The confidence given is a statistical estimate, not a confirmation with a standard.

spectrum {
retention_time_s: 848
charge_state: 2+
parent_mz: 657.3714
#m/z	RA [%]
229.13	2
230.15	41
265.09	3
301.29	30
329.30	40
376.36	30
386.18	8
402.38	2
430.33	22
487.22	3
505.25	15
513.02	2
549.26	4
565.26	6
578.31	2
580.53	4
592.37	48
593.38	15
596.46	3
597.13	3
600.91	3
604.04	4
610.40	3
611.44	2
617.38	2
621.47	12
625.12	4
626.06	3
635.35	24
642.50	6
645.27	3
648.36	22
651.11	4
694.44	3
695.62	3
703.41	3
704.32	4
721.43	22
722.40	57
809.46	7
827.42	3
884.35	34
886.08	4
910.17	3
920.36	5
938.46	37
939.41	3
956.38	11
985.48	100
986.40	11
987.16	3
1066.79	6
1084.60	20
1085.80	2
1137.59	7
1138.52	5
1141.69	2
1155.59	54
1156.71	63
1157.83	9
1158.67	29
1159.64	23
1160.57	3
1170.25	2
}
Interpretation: (tmt)-VTYESEK(tmt) (prob. 99%)
Mods: a TMT 6/10/11-plex tag on the N-terminus and a TMT 6/10/11-plex tag on K7; Monoisotopic mass: 1312.7280 Da; Precursor mass error: +0.2 ppm; Intensity explained: 55%; Bond coverage: 6 of 6; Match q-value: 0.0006; Neutral mass: 1312.728 Da; Residues whose order the peaks leave open: none
Identified fragments: 301.29 a1 | 329.30 b1 | 376.36 y1 | 402.38 a2 | 430.33 b2 | 487.22 y2-H2O | 505.25 y2 | 592.37 y3 | 593.38 b3 | 648.36 parent-H2O++ | 694.44 a4 | 703.41 y4-H2O | 721.43 y4 | 722.40 b4 | 809.46 b5 | 884.35 y5 | 938.46 b6 | 939.41 b6 13C | 985.48 y6 | 986.40 y6 13C

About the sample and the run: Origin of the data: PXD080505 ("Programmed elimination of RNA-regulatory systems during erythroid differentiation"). The study covers Homo sapiens and Mus musculus. Experimental condition: material: sorted blood reticulocytes; method: TMT multiplexed, SPS-MS3 with FAIMS; fraction: BPRP fraction 01. The digesting enzyme was trypsin. Note that fragmentation was by CID. Fragment tolerance: 0.5 m/z.